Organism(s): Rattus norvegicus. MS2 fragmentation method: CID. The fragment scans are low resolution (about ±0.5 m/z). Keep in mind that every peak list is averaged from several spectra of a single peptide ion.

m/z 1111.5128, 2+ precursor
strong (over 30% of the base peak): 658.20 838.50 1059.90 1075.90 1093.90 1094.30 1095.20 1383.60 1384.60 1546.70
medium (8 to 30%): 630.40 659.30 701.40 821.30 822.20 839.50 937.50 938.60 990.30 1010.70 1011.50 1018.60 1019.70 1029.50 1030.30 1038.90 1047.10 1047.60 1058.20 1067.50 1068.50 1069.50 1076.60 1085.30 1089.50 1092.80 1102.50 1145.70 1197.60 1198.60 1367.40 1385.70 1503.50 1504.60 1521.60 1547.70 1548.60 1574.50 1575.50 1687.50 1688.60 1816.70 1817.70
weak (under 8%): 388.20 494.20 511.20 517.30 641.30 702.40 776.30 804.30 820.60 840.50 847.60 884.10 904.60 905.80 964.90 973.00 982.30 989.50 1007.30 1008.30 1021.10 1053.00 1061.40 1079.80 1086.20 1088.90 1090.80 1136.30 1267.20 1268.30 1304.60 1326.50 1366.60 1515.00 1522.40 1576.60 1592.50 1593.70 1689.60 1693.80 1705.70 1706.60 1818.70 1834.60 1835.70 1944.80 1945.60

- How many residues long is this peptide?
  Residue count: 20.

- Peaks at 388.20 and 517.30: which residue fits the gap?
  The distance between the peaks is 129.10, which fits the residue mass of glutamate (E), 129.04.

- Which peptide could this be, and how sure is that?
  EGGGNNFYGEEMVHALEQLK
Confidence: confident, 99%

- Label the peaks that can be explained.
    838.50 y7
  1383.60 y12
  658.20 b7-18
  1546.70 y13
  839.50 y7 isotope
  1068.50 y9
  1547.70 y13 isotope
  701.40 y6
  1197.60 y10
  1018.60 y18^2+
  821.30 b8-18
  630.40 y5
  937.50 y8
  1047.10 y19^2+
  1816.70 b17-18
  1503.50 b14-18
  1069.50 y9 isotope
  1198.60 y10 isotope
  1102.50 prec-18^2+
  938.60 y8 isotope
  1521.60 b14
  1367.40 b13-17
  904.60 y15^2+
  517.30 y4
  1834.60 b17
  1705.70 b16
  702.40 y6 isotope
  1706.60 b16 isotope
  1693.80 y14
  1007.30 b10-18
  511.20 b6-18
  1592.50 b15
  388.20 y3
  1593.70 b15 isotope
  1522.40 b14 isotope
  1944.80 b18-18
  1835.70 b17 isotope
  847.60 y14^2+

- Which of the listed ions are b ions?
  b14, b15, b16 and b17.

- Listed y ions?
  y3, y4, y5, y6, y7, y8, y9, y10, y12, y13, y14, y15, y18 and y19.